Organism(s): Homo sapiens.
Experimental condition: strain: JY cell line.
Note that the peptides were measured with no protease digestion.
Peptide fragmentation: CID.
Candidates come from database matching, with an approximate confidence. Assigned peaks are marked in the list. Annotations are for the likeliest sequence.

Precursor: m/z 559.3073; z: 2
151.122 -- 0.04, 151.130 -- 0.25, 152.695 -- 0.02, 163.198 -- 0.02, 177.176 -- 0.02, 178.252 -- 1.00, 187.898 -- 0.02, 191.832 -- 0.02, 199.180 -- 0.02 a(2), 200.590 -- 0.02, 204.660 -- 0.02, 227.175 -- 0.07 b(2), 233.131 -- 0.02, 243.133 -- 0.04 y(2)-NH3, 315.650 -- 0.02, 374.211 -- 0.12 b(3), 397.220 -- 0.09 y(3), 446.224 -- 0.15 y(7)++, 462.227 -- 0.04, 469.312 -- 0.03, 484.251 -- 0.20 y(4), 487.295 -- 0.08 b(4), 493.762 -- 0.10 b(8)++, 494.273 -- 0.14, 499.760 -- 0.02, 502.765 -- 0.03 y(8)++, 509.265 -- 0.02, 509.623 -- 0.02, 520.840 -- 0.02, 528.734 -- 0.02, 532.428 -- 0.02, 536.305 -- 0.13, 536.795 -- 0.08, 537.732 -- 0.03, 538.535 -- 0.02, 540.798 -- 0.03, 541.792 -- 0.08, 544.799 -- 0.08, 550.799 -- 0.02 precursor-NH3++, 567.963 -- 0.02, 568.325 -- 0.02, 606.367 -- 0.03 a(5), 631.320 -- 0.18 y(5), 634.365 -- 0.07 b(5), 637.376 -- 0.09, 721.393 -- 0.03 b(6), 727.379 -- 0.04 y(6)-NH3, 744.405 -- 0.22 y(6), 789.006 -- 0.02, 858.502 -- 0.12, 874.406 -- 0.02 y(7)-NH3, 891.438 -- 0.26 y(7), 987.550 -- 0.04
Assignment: ILM(+15.99)IFSHQI (likely); or LLM(+15.99)IFSHQL (unlikely)
Precursor neutral mass: 1116.600 Da